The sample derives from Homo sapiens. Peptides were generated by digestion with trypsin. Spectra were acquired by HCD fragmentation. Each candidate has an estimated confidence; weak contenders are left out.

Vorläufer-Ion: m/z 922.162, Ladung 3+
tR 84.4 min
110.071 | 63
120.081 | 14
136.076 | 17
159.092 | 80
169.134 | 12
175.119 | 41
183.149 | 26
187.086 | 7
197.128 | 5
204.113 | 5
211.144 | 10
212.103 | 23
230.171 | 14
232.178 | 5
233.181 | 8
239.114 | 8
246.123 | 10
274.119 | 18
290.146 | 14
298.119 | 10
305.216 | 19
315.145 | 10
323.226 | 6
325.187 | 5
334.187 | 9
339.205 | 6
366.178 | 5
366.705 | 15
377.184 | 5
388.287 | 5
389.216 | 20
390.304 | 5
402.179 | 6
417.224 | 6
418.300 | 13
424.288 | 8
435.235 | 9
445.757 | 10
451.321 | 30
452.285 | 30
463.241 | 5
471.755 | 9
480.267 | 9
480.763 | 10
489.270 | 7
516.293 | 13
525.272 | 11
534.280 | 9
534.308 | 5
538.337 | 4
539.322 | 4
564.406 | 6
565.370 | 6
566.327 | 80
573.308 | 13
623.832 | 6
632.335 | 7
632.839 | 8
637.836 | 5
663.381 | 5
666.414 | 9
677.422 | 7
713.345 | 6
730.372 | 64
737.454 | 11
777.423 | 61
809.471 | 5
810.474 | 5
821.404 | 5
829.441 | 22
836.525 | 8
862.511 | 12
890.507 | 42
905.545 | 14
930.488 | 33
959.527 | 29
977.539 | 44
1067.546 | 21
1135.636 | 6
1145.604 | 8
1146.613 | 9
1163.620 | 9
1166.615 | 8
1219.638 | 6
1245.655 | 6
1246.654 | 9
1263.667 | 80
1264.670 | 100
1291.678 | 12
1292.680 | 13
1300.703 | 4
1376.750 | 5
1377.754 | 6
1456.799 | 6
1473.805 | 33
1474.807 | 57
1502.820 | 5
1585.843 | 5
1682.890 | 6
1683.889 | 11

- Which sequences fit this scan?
  (+304.21)-FNPNISWQPIPVHTVPITEDR (99%)

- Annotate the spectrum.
  1264.670: y11 M+1 | 1263.667: y11 | 566.327: b2 | 159.092: immonium W | 730.372: y6 | 110.071: immonium H | 777.423: b4 | 1474.807: y13 M+1 | 977.539: b6 | 890.507: b5 | 175.119: y1 | 1473.805: y13 | 930.488: y8 | 452.285: b1 | 959.527: b6-H2O | 183.149: int. PI-CO | 212.103: int. NP | 829.441: y7 | 1067.546: y9 | 305.216: whole tag | 274.119: int. SW | 120.081: immonium F | 290.146: y2 | 1292.680: b8 M+1 | 169.134: int. PV-CO | 1291.678: b8 | 862.511: a5 | 525.272: y9-H2O++ | 211.144: int. PI | 246.123: int. SW-CO | 315.145: int. WQ | 1163.620: b7 | 1146.613: b7-H2O M+1 | 534.280: y9++ | 435.235: int. PVHT | 334.187: int. PVH | 1246.654: y11-NH3 | 239.114: int. HT | 424.288: a1 | 1166.615: y10 | 632.839: y11++ M+1 | 1145.604: b7-H2O | 632.335: y11++ | 713.345: y6-NH3 | 1377.754: y12 M+1 | 1245.655: y11-H2O | 402.179: int. SWQ | 339.205: int. QPI | 623.832: y11-NH3++ | 1376.750: y12 | 197.128: int. PV | 325.187: int. PNI | 663.381: b3 | 538.337: a2